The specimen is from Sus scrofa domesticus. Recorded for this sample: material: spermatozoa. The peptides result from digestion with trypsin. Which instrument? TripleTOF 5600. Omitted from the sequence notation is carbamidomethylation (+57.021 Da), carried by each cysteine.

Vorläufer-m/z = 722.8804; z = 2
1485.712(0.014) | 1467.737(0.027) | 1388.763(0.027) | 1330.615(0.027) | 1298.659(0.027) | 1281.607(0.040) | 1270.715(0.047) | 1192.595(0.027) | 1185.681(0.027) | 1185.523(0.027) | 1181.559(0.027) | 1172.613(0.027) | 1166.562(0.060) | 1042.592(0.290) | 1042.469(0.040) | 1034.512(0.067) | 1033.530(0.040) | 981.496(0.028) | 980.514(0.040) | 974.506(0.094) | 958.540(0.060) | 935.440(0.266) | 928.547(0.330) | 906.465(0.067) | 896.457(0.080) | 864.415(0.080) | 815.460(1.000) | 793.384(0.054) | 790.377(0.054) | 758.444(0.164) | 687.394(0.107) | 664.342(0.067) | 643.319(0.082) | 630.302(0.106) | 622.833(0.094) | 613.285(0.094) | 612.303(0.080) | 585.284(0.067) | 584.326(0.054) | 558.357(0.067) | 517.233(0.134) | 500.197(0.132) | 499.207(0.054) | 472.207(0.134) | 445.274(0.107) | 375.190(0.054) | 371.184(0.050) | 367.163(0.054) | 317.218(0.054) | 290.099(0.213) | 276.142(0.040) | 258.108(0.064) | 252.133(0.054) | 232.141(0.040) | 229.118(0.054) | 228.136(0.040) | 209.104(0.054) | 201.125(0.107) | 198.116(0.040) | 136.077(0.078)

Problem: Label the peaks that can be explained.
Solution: {"201.125": "internal DL-CO", "228.136": "internal LN", "229.118": "internal DL", "258.108": "internal GAE", "290.099": "b3", "317.218": "y3", "445.274": "y4", "499.207": "b5-H2O", "500.197": "b5-NH3", "517.233": "b5", "558.357": "y5", "612.303": "b6-H2O", "613.285": "b6-NH3", "630.302": "b6", "687.394": "y6", "758.444": "y7", "815.460": "y8", "928.547": "y9", "1042.592": "y10", "1270.715": "y12", "1281.607": "b13-NH3", "1298.659": "b13"}

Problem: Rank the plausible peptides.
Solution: SSDLNLGAELQGIK
Match probability: 0.90

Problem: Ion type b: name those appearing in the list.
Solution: b3, b5, b6 and b13.

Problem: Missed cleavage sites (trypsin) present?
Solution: None present.